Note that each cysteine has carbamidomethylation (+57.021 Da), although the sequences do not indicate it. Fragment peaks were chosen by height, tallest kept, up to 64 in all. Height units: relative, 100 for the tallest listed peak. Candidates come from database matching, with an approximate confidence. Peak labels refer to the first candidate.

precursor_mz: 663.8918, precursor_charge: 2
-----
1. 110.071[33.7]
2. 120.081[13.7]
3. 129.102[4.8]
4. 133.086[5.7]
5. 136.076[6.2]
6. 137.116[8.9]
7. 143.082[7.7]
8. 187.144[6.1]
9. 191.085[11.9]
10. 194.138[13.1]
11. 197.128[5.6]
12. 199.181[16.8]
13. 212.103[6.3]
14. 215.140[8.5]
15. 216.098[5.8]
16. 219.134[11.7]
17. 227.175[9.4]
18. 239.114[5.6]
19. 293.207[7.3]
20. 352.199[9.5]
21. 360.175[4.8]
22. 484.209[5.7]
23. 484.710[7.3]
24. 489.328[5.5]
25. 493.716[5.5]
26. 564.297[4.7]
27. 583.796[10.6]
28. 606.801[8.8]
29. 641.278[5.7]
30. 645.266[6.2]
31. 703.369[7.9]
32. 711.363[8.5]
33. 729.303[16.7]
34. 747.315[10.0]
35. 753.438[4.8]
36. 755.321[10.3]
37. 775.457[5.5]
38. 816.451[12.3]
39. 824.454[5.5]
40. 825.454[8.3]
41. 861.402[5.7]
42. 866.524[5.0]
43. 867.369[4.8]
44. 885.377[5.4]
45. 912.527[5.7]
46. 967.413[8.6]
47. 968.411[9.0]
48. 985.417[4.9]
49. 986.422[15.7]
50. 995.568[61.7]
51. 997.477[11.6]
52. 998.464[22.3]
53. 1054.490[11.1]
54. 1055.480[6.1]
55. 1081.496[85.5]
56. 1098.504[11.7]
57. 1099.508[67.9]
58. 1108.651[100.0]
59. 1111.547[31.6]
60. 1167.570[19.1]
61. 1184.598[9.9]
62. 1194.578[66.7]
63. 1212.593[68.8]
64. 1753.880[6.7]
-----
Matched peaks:
* 219.13 = y2 +LS
* 194.14 = b2 +GK[+8.0142]
* 293.21 = b3 +V
* 489.33 = b5 +PV
* 753.44 = b7 +TY
* 866.52 = b8 +L
* 995.57 = b9 +E
* 1108.65 = b10 +L
* 703.37 = PVTYLE internal
* 136.08 = immonium Y
Proposed sequence: GK[+8.0142]VPVTYLELLS
Assignment confidence: 0.99
Next best: none in contention
Monoisotopic mass: 1325.7686 Da
Precursor error: +0.3 ppm
From protein: Endophilin-B2 (SH3GLB2, Q9NR46)
Protein positions: 384-395
Measured neutral mass: 1325.769 Da

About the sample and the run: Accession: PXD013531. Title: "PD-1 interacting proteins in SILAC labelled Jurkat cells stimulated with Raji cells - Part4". Origin (species): Homo sapiens. Sample details: strain: Jurkat T cells with heavy-labelled Raji B cells; material: PD-1-OST affinity-purified complexes from cell lysate; extract: Strep-Tactin affinity purification. Protease: trypsin. Spectra were acquired on Orbitrap Fusion Lumos. Fragment peaks have been charge-reduced to 1+ wherever their charge could be determined.